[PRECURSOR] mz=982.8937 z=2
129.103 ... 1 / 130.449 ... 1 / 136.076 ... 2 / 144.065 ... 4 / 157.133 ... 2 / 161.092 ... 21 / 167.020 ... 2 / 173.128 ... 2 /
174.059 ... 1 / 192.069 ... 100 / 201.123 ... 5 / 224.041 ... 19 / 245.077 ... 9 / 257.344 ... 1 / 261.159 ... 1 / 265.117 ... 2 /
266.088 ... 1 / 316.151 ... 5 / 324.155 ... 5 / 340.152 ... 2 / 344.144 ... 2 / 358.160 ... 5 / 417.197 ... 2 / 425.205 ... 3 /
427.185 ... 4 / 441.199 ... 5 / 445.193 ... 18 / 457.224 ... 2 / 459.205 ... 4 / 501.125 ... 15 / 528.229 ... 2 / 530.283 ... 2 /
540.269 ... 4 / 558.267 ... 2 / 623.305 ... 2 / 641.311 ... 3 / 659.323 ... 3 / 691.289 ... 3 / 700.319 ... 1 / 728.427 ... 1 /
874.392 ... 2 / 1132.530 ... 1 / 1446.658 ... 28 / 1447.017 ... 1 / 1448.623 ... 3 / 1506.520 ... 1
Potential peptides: unidentified

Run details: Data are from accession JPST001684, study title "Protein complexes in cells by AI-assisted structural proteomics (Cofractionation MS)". Source organism: Bacillus subtilis subsp. subtilis str. 168. Experimental condition: strain: 168. Peptides were generated by digestion with trypsin. Instrument used: Q Exactive.